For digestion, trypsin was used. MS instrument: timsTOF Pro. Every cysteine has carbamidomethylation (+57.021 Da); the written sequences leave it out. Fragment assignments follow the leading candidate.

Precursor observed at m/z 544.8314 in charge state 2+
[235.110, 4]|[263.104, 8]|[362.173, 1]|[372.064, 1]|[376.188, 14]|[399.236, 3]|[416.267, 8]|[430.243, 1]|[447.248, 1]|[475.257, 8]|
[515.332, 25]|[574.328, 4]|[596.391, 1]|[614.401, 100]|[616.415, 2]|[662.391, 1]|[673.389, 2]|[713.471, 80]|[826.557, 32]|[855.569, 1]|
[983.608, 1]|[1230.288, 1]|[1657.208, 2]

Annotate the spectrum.
235.110	a2+
263.104	b2+
376.188	b3+
399.236	y3-NH3+
416.267	y3+
475.257	b4+
515.332	y4+
574.328	b5+
614.401	y5+
673.389	b6+
713.471	y6+
826.557	y7+

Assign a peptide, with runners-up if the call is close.
  DFLVVVIQR (prob. 0.99)

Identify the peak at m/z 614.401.
The identity of the m/z 614.401 peak is y5+: the last 5 residues (VVIQR), charge 1+.

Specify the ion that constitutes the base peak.
Peak m/z 614.401 -> y5+: the last 5 residues (VVIQR), charge 1+.

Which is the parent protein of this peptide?
Dynein light chain roadblock (AM587_10006498, W2MJM3), residues 87 to 95.